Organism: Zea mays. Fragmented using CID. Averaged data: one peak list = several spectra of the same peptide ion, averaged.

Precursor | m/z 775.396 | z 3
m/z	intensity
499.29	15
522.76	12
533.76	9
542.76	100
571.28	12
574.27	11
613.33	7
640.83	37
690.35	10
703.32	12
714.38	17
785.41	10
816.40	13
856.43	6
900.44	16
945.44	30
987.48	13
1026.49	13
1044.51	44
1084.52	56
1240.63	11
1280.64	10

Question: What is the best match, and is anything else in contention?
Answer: STATNVEIEVPVPSDATNPNIR
Match probability: 0.99
Other candidates: none in contention

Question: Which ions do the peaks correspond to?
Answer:
y4	499.29
y10-H2O++	533.76
y10++	542.76
b6	574.27
y5	613.33
y12++	640.83
y13++	690.35
b7	703.32
y6	714.38
y7	785.41
b8	816.40
y8	900.44
b9	945.44
y9	987.48
b10-H2O	1026.49
b10	1044.51
y10	1084.52
b12	1240.63
y12	1280.64

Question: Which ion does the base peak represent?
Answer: At m/z 542.76: y10++, corresponding to the last 10 residues (PSDATNPNIR), charge 2+.